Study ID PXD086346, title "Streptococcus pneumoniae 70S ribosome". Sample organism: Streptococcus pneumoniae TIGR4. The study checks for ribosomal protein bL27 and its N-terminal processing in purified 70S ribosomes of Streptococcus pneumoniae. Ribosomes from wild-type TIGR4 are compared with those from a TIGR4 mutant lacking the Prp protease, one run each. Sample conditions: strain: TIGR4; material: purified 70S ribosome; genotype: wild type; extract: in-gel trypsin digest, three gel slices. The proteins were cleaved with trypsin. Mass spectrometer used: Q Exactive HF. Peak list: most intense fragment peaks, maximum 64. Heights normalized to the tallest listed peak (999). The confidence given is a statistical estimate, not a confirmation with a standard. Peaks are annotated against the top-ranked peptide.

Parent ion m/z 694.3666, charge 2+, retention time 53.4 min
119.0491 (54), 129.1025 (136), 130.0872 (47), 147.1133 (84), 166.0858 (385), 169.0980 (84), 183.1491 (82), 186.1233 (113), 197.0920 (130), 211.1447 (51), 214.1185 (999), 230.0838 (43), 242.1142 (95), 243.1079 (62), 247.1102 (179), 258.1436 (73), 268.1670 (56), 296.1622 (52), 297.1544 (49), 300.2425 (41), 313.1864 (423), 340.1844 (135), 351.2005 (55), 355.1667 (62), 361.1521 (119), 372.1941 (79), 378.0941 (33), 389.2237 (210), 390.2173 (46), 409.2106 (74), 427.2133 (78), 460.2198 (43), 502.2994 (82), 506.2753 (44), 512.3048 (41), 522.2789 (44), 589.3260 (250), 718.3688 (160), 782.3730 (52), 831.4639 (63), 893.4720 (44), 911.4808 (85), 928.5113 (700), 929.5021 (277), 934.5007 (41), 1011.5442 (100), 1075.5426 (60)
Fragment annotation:
- y1+ +K, 147.1133
- y4+ +INQ, 502.2994
- y5+ +S, 589.3260
- y6+ +E, 718.3688
- y7+ +L, 831.4639
- y8+ +P, 928.5113
- y9+ +M(ox), 1075.5426
- b2+ +VN, 214.1185
- b3+ +V, 313.1864
- b4+ +M(ox), 460.2198
- y1-H2O+, 129.1025
- y1-NH3+, 130.0872
- y2-NH3+, 258.1436
- y3-NH3+, 372.1941
- y8-NH3+, 911.4808
- y9-CH4SO+, 1011.5442
- b2-NH3+, 197.0920
- b3-NH3+, 296.1622
- b7-NH3+, 782.3730
- a2+, 186.1233
- internal PL-CO, 183.1491
- internal PL, 211.1447
- internal NQ, 243.1079
- internal VM(ox), 247.1102
- internal PLE, 340.1844
- internal NVM(ox), 361.1521
Proposed sequence: VNVM(ox)PLESINQK, 99%
Elemental formula: C59H102N16O20S
Precursor error: +0.7 ppm
Backbone bonds with an ion: 8 of 11
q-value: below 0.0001
From protein: Capsular polysaccharide biosynthesis protein (SP_0103, A0A0H2UMZ0)
Residues: 578-589
Measured neutral mass: 1386.719 Da
Order taken from the database: V1-N2, I9-Q11